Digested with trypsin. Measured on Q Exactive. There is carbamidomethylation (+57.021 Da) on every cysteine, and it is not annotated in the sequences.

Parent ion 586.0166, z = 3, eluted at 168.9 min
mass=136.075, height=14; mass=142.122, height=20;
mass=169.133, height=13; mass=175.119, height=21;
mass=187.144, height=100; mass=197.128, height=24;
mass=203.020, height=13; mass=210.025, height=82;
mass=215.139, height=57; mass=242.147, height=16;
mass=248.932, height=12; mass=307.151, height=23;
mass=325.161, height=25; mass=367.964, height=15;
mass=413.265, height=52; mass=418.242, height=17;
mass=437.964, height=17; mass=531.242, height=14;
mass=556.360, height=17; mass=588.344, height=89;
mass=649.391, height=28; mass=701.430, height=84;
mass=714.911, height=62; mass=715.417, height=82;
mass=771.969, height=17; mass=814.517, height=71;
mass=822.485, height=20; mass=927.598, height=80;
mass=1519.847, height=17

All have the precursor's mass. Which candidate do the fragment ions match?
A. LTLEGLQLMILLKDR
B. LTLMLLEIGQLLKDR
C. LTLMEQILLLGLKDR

C
b and y ions that find a matching peak: 4 for A, 5 for B and 9 for C.

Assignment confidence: high, 99%
Identified fragments: y1+ at 175.119; a2+ at 187.144; b2-H2O+ at 197.128; b2+ at 215.139; int. QI at 242.147; y3+ at 418.242; y5+ at 588.344; y11++ at 649.391; y6+ at 701.430; y12++ at 714.911; y12++ iso1 at 715.417; y7+ at 814.517; y8+ at 927.598